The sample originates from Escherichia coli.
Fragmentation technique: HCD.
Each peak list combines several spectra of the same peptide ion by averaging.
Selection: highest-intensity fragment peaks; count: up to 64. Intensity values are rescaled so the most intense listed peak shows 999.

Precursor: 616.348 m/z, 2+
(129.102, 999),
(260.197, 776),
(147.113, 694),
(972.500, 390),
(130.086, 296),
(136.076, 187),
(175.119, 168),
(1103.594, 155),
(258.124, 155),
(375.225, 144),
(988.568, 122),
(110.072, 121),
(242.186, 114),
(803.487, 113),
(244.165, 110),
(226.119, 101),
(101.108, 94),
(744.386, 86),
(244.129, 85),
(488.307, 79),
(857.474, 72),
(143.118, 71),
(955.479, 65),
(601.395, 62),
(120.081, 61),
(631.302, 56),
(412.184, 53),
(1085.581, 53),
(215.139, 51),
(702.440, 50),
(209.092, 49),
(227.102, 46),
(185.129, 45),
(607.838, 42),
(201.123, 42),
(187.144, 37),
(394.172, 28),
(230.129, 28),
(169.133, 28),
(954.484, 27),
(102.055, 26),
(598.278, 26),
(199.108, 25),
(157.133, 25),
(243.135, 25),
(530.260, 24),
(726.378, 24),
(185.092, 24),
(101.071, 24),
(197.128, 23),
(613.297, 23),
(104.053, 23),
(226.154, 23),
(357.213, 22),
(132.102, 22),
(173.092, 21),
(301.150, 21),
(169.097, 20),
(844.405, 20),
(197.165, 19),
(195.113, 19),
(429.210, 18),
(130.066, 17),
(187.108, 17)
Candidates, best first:
- KDGQTTLLDLK, 80%
- KN(deam)GQTTLLDLK, 10%
Interpreted peaks (top candidate): imm. Q = 101.07 | a1 = 101.11 | y1-H2O = 129.10 | y1-NH3 = 130.09 | y1 = 147.11 | TL-CO internal = 187.14 | TL-H2O internal = 197.13 | TL internal = 215.14 | b2-H2O = 226.12 | b2-NH3 = 227.10 | y2-H2O = 242.19 | b2 = 244.13 | y2 = 260.20 | b3 = 301.15 | y3-H2O = 357.21 | y3 = 375.23 | b4-NH3 = 412.18 | b4 = 429.21 | y4 = 488.31 | b5 = 530.26 | y5 = 601.40 | parent-NH3++ = 607.84 | b6-H2O = 613.30 | b6 = 631.30 | y6 = 702.44 | b7-H2O = 726.38 | b7 = 744.39 | y7 = 803.49 | b8 = 857.47 | b9-H2O = 954.48 | b9-NH3 = 955.48 | b9 = 972.50 | y9 = 988.57 | b10 = 1085.58 | y10 = 1103.59